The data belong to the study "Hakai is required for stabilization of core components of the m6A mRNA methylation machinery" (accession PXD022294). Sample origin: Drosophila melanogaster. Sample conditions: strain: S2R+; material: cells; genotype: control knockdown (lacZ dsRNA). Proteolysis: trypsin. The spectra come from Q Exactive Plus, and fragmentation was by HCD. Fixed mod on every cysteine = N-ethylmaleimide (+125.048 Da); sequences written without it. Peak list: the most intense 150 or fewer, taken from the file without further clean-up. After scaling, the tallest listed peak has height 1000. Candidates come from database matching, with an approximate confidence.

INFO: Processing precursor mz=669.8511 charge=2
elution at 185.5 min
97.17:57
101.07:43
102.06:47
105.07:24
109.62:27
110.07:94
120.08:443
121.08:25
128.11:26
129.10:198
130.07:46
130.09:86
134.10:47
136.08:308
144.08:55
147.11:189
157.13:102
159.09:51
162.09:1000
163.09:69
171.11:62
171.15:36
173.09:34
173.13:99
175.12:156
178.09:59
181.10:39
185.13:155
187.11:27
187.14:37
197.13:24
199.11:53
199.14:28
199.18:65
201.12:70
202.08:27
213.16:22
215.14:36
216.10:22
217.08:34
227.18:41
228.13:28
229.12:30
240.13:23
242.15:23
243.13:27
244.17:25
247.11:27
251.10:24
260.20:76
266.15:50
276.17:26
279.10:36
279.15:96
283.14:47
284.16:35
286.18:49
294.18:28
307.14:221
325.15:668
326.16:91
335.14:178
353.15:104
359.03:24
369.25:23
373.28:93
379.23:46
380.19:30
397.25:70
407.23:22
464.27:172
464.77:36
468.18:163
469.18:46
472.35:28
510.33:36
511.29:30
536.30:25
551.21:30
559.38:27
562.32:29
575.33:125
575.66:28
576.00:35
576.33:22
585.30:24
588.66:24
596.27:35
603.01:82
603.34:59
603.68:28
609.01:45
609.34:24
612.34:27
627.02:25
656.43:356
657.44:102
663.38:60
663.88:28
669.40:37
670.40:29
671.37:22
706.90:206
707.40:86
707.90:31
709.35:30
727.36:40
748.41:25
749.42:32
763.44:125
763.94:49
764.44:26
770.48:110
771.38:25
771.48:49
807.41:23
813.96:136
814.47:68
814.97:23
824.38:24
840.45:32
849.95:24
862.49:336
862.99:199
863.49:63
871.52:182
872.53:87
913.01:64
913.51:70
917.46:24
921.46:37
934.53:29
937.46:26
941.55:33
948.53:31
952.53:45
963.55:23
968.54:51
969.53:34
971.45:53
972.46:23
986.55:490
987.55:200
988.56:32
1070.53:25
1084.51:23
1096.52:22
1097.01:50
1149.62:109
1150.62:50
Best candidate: [Acetyl]-FYDTNPSVLIK
How sure: 80%
Other contenders: something else 20%
Precursor neutral mass: 1337.688 Da
Assigned peaks: imm(F) (120.08) | imm(F) iso1 (121.08) | y1-H2O (129.10) | y1-NH3 (130.09) | imm(Y) (136.08) | y1 (147.11) | a1 (162.09) | a1 iso1 (163.09) | SV internal (187.11) | LI-CO internal (199.18) | VL internal (213.16) | TN internal (216.10) | DT internal (217.08) | LI internal (227.18) | YD-CO internal (251.10) | y2 (260.20) | PSV-H2O internal (266.15) | YD internal (279.10) | PSV internal (284.16) | a2 (325.15) | a2 iso1 (326.16) | b2-H2O (335.14) | b2 (353.15) | y3 (373.28) | PSVL internal (397.25) | b3 (468.18) | b3 iso1 (469.18) | y4 (472.35) | PSVLI internal (510.33) | b4-H2O (551.21) | y5 (559.38) | y6 (656.43) | y6 iso1 (657.44) | y7 (770.48) | y7 iso1 (771.48) | y8 (871.52) | y8 iso1 (872.53) | y9-H2O (968.54) | y9-NH3 (969.53) | y9 (986.55) | y9 iso1 (987.55) | y9 iso2 (988.56) | y10 (1149.62) | y10 iso1 (1150.62)